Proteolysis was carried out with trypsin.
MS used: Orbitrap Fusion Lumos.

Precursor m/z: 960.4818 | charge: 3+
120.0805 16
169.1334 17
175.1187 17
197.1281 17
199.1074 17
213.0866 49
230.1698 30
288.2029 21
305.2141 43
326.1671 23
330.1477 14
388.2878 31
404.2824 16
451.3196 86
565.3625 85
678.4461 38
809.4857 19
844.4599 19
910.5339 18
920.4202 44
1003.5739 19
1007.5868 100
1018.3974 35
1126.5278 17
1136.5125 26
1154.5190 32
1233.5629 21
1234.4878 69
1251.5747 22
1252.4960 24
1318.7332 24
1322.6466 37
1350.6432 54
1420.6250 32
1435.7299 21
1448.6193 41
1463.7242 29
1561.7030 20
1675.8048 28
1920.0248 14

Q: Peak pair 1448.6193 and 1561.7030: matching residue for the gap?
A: The gap equals 113.0837 and corresponds to leucine or isoleucine (L/I), which has a residue mass of 113.0841.

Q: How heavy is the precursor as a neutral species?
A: 2878.424 Da, which is the difference m/z − 1.00728 multiplied by 3.

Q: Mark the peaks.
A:
* 451.3196 = y1
* 565.3625 = y2
* 678.4461 = y3
* 809.4857 = y4
* 910.5339 = y5
* 1007.5868 = y6
* 1318.7332 = y9
* 1018.3974 = b5
* 1252.4960 = b7
* 1448.6193 = b9
* 1561.7030 = b10
* 920.4202 = b5-H3PO4
* 1154.5190 = b7-H3PO4
* 1234.4878 = b7-H2O
* 1251.5747 = b8-H3PO4
* 1350.6432 = b9-H3PO4
* 1463.7242 = b10-H3PO4
* 1675.8048 = b12-H3PO4
* 1420.6250 = a9
* 169.1334 = internal PV-CO
* 197.1281 = internal PV
* 199.1074 = internal PT
* 213.0866 = internal PD
* 330.1477 = internal PTM
* 120.0805 = imm. F
* 305.2141 = tag ion

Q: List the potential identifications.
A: [TMTpro]-RC[Carbamidomethyl]S[Phospho]DDFSPVLPDVPTMINK[TMTpro] [0.99]

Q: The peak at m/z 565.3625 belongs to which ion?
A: Peak m/z 565.3625 -> y2: the last 2 residues (NK), charge 1+.